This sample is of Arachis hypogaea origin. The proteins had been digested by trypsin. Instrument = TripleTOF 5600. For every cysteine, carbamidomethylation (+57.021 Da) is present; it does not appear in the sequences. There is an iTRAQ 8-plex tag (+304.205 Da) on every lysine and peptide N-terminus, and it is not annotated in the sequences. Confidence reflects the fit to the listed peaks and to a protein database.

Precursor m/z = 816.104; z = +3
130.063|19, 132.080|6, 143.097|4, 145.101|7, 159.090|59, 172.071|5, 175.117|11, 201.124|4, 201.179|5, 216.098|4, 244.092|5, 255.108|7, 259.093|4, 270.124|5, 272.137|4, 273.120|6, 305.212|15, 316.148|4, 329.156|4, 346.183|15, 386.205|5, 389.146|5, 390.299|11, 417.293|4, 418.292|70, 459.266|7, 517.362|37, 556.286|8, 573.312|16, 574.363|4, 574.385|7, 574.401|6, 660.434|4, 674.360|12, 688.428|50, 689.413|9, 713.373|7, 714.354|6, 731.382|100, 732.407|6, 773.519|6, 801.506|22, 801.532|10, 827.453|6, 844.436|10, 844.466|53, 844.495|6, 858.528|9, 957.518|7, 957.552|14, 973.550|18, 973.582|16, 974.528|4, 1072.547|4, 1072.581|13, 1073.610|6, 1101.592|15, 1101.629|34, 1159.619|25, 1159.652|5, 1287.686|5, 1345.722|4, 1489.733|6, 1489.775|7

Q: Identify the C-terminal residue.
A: Arginine, i.e. R.

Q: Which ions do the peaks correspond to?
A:
731.382 y7
418.292 b1
159.090 immonium W
844.466 y8
688.428 b4
517.362 b2
1101.629 b8
1159.619 y11
801.506 b5
973.550 b7
573.312 y5
346.183 y3
305.212 whole tag
957.552 y9
1072.581 y10
674.360 y6
175.117 y1
390.299 a1
858.528 b6
556.286 y5-NH3
574.385 b3
255.108 GTN-H2O internal
1489.775 b11
713.373 y7-H2O
459.266 y4
773.519 a5
273.120 GTN internal
827.453 y8-NH3
714.354 y7-NH3
1287.686 b9
389.146 WSD internal
386.205 LGTN internal
244.092 DQ internal
172.071 GN internal
216.098 TN internal
272.137 y2-NH3
316.148 SDI internal
660.434 a4
329.156 y3-NH3

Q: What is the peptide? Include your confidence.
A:
  IVGNIGDQWSDILGTNIGNR - 99%

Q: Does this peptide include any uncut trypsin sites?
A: Zero missed sites.

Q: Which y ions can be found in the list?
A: y1, y3, y4, y5, y6, y7, y8, y9, y10 and y11.

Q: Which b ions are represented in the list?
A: b1, b2, b3, b4, b5, b6, b7, b8, b9 and b11.

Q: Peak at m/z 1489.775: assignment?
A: m/z 1489.775 corresponds to b11, i.e. the first 11 residues (IVGNIGDQWSD), charge 1+.